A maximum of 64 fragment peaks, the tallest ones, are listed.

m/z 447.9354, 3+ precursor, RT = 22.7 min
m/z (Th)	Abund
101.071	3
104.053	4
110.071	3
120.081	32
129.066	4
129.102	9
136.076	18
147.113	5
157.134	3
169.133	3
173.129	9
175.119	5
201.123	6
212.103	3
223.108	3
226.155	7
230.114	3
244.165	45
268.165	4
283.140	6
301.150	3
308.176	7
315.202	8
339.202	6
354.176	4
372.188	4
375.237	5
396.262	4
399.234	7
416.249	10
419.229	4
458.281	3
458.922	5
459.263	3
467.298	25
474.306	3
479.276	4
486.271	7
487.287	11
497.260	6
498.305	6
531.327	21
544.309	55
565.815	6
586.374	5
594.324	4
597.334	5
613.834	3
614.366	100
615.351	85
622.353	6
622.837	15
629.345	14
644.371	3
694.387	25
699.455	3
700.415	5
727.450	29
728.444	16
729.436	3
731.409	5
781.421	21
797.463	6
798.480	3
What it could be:
#1 KPVAAFIAGATAPK (confident)
PTMs: none
Calculated monoisotopic mass: 1340.7816 Da
Explained intensity: 64%
Source protein: Succinate--CoA ligase [ADP-forming] subunit alpha (sucD, B2UMH4)
Species: Akkermansia muciniphila
Order taken from the database: K1-P2, V3-A4
Fragment assignments: 101.071 int AG-CO | 120.081 immonium F | 129.066 int AG | 129.102 y1-H2O+ | 147.113 y1+ | 212.103 int GAT-H2O | 226.155 b2+ | 230.114 int GAT | 244.165 y2+ | 268.165 int PVA | 301.150 int AGAT | 308.176 y7++ | 315.202 y3+ | 339.202 int PVAA | 396.262 b4+ | 416.249 y4+ | 467.298 b5+ | 486.271 int PVAAF | 487.287 y5+ | 544.309 y6+ | 586.374 a6+ | 597.334 b6-NH3+ | 614.366 b6+ | 615.351 y7+ | 699.455 a7+ | 727.450 b7+ | 798.480 b8+

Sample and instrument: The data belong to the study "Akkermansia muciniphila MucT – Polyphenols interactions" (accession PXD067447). Sample source (organism): Akkermansia muciniphila ATCC BAA-835. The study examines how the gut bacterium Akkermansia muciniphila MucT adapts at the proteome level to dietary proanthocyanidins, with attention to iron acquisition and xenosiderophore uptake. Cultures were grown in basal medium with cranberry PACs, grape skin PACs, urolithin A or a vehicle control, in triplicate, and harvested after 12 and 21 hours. The sample: strain: MucT (ATCC BAA-835); material: cells; medium: basal medium; treatment: vehicle control; time: 21 h. The protein sample was treated with trypsin for digestion. Instrument used: Orbitrap Exploris 480. Fragmentation used: HCD.